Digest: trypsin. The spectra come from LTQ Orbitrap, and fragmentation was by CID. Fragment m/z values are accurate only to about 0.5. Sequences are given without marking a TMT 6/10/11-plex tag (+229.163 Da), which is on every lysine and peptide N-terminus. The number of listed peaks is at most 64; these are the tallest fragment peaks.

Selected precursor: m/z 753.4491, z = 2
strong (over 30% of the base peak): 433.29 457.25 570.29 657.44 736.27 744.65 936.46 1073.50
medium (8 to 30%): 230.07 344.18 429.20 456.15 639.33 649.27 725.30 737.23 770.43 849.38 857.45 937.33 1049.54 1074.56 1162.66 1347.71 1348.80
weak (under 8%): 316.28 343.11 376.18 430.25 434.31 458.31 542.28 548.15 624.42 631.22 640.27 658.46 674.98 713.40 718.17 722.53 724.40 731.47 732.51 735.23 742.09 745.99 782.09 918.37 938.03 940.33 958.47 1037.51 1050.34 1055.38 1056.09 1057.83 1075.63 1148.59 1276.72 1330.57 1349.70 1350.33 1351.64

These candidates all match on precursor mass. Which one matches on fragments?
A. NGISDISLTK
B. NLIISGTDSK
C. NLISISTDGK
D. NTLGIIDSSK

It's C: NLISISTDGK. Matching the b and y ions to the spectrum gives 3 for A, 9 for B, 17 for C and 3 for D.

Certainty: confident, 99%
Ions assigned: 316.28 a1 | 344.18 b1 | 376.18 y1 | 429.20 a2 | 433.29 y2 | 434.31 y2 13C | 457.25 b2 | 458.31 b2 13C | 542.28 a3 | 548.15 y3 | 570.29 b3 | 631.22 y4-H2O | 639.33 b4-H2O | 649.27 y4 | 657.44 b4 | 658.46 b4 13C | 736.27 y5 | 737.23 y5 13C | 744.65 p-H2O++ | 770.43 b5 | 849.38 y6 | 857.45 b6 | 918.37 y7-H2O | 936.46 y7 | 937.33 y7 13C | 958.47 b7 | 1049.54 y8 | 1050.34 y8 13C | 1073.50 b8 | 1074.56 b8 13C | 1162.66 y9